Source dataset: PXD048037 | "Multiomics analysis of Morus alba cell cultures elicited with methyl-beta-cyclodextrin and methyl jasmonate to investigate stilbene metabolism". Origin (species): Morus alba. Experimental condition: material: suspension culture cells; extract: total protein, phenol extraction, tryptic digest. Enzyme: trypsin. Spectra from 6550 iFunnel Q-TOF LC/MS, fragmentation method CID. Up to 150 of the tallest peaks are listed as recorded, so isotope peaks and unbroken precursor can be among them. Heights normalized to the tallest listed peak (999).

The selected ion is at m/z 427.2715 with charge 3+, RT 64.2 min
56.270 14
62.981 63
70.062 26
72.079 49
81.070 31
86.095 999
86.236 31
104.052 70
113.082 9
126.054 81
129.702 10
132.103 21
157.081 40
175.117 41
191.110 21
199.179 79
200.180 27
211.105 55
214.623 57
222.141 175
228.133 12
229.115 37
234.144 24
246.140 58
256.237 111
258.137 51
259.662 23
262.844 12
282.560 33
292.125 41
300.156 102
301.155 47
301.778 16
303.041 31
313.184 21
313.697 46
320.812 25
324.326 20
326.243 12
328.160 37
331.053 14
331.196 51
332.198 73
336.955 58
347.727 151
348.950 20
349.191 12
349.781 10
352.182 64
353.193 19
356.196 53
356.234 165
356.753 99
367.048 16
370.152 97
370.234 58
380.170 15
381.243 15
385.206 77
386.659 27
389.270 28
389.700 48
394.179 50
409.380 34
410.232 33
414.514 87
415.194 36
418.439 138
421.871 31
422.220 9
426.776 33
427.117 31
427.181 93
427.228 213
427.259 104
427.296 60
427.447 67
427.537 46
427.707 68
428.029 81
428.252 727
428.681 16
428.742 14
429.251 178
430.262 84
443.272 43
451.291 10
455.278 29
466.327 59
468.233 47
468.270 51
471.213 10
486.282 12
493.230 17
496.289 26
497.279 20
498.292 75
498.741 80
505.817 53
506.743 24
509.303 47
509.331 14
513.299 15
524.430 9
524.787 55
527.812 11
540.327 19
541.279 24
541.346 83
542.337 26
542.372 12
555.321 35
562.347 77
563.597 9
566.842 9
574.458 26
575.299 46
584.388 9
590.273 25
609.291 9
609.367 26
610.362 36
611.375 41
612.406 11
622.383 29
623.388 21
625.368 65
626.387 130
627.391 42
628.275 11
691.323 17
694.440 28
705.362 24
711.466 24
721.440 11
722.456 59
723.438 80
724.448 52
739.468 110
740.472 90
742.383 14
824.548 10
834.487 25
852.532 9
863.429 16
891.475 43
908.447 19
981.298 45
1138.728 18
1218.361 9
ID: [Carbamyl]-ILVEKILPPSK
Posterior probability: 80%
Not ruled out: ILVEK[Carbamyl]ILPPSK [5%]
From protein: Protein groES (L484_013551, W9R2W1); Neutral mass: 1278.793 Da
Fragment matches for the first candidate:
234.144,y2
331.196,y3
505.817,y9^2
562.347,y10^2
498.292,b4
626.387,b5
313.697,b5^2
739.468,b6
370.234,b6^2
313.184,y3-H2O
410.232,y4-H2O
609.367,b5-NH3
722.456,b6-NH3
72.079,V immonium
86.095,L/I immonium
627.391,b5 13C
740.472,b6 13C